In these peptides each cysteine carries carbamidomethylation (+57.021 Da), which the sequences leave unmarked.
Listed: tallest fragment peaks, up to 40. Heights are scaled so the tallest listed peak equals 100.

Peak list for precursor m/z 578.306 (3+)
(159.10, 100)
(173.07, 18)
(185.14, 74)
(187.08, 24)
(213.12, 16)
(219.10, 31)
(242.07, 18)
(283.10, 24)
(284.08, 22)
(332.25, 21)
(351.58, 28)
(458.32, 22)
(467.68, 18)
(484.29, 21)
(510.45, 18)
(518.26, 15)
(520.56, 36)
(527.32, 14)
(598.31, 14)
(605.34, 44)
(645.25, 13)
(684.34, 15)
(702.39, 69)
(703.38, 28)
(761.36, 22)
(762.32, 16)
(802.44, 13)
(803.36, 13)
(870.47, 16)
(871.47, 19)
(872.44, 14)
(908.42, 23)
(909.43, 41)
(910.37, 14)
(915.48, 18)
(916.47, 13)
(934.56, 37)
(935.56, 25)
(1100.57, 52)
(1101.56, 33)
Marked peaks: a2 = 159.10; y1 = 185.14; b2 = 187.08; y2 = 332.25; y4 = 518.26; y5 = 605.34; y6-H2O = 684.34; y6 = 702.39; y6+i = 703.38; y10 = 1100.57; y10+i = 1101.56
Peptide matches:
- SVYFK(+8.01)PSLTPSGEFR(+10.01) (secure, 99%)
Mods: a heavy SILAC label on K5 and a heavy SILAC label on R15
Molecular formula: C68[13C]12H119N13[15N]6O23
Calculated monoisotopic mass: 1731.8951 Da
Bonds covered: 7 of 14
Organism: Homo sapiens
Measured neutral mass: 1731.896 Da

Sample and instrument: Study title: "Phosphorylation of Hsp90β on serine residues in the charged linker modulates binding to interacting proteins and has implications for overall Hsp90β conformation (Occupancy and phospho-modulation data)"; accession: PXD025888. organism=Homo sapiens. The data come from Orbitrap Fusion. Low-resolution MS/MS; allow 0.5 m/z on fragment masses.